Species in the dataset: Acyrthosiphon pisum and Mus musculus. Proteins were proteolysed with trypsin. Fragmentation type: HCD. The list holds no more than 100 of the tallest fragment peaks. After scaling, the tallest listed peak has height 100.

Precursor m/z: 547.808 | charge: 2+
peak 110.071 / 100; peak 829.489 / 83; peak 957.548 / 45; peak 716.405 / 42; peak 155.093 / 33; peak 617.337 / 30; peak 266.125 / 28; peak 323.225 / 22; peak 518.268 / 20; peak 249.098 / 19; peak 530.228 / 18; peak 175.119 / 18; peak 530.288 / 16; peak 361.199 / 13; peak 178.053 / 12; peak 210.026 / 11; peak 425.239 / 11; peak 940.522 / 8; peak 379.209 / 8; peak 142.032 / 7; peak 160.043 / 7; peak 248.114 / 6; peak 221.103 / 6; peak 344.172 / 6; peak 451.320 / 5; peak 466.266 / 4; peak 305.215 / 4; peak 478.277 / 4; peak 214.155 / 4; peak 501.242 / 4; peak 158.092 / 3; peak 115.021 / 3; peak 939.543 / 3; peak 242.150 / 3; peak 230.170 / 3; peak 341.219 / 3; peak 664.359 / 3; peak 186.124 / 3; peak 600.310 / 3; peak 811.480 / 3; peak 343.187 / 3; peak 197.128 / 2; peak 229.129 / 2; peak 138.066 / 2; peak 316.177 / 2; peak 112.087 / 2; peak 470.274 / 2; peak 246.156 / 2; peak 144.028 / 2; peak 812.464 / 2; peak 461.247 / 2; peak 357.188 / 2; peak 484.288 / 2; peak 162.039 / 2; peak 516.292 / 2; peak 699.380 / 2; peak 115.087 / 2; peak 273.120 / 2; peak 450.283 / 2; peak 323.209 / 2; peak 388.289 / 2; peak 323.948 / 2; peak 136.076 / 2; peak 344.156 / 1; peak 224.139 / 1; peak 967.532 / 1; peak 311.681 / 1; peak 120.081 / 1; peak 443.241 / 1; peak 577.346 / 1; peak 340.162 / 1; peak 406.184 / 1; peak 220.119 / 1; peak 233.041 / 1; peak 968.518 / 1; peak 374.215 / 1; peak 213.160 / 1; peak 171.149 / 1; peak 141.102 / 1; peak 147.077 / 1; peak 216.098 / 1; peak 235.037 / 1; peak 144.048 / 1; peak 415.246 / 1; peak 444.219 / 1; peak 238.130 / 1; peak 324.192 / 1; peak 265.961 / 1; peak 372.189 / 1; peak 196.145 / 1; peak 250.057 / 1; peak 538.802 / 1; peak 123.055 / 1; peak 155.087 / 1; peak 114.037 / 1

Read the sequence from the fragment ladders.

Precursor m/z = 547.808, charge = 2+, neutral mass = 1093.601 Da.

y series read C-terminus first; origin at water plus a proton (19.018):
y1 175.119: +156.101 = R
y2 246.156: +71.037 = A
y3 374.215: +128.059 = Q
y4 461.247: +87.032 = S
y5 518.268: +57.021 = G
y6 617.337: +99.069 = V
y7 716.405: +99.068 = V
y8 829.489: +113.084 = L/I
y9 957.548: +128.059 = Q
Beyond the last y ion, up to the whole peptide (MH+): 137.06 = H

The b-ion series, read from the N-terminus, with a start of 1.007 (one proton):
b2 266.125: +265.118 = a gap, perhaps H + Q
b3 379.209: +113.084 = L/I
b4 478.277: +99.068 = V
b5 577.346: +99.069 = V

Matched to HQLVVGSQAR, 1093.599 Da calc. Telling L from I takes more than these masses.

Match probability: 0.99
Ions assigned:
mz,ion
110.071,Imm-H
112.087,Imm-R-NH3
158.092,y1-NH3
175.119,y1
213.160,internal-LV
214.155,internal-QL-CO
216.098,internal-SQ
229.129,y2-NH3
238.130,a2
242.150,internal-QL
246.156,y2
248.114,b2-H2O
249.098,b2-NH3
266.125,b2
273.120,internal-GSQ
341.219,internal-QLV
344.156,internal-GSQA
357.188,y3-NH3
372.189,internal-VGSQ
374.215,y3
379.209,b3
415.246,y8^2+
443.241,y4-H2O
444.219,y4-NH3
450.283,a4
461.247,y4
470.274,y9-H2O^2+
478.277,b4
501.242,y5-NH3
518.268,y5
538.802,precursor-H2O^2+
577.346,b5
600.310,y6-NH3
617.337,y6
699.380,y7-NH3
716.405,y7
811.480,y8-H2O
812.464,y8-NH3
829.489,y8
939.543,y9-H2O
940.522,y9-NH3
957.548,y9